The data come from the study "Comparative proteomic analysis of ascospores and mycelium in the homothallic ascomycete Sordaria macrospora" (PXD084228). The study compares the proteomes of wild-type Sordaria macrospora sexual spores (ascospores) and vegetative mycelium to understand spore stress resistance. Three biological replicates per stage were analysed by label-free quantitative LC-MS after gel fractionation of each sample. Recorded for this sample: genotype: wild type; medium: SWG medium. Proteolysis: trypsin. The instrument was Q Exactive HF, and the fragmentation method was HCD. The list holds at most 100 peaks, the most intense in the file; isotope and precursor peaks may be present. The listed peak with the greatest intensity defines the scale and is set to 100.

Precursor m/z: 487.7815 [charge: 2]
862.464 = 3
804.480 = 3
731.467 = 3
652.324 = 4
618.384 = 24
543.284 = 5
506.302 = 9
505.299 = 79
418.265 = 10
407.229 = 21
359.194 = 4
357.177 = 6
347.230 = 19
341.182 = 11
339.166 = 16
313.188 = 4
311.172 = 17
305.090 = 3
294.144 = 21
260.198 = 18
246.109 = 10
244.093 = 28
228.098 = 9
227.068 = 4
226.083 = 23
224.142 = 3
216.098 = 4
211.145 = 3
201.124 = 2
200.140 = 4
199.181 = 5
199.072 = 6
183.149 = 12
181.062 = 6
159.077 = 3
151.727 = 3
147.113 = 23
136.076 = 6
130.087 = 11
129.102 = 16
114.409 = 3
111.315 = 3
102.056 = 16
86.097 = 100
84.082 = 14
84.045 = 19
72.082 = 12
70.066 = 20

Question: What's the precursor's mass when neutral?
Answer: 973.548 Da, which is the difference m/z − 1.00728 multiplied by 2.

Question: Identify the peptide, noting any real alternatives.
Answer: ENLISASLK (secure)

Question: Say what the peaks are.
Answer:
- 84.05: imm E-H2O
- 84.08: imm K-NH3
- 86.10: imm L/I
- 102.06: a1+
- 129.10: y1-H2O+
- 130.09: y1-NH3+
- 147.11: y1+
- 159.08: internal SA
- 201.12: y4-NH3++
- 216.10: a2+
- 226.08: b2-H2O+
- 227.07: b2-NH3+
- 228.10: internal SAS-H2O
- 244.09: b2+
- 246.11: internal SAS
- 260.20: y2+
- 339.17: b3-H2O+
- 347.23: y3+
- 357.18: b3+
- 359.19: internal ISAS
- 418.27: y4+
- 505.30: y5+
- 506.30: y5+ 13C
- 618.38: y6+
- 731.47: y7+

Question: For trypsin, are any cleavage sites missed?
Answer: None were missed.

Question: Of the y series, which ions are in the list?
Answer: y1, y2, y3, y4, y5, y6 and y7.

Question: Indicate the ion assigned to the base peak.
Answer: Identity of m/z 86.097: imm L/I - the immonium ion of leucine or isoleucine.

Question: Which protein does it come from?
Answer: Dihydroneopterin aldolase/epimerase domain-containing protein (SMACR_04808, A0A8S8ZRG6), residues 180 to 188.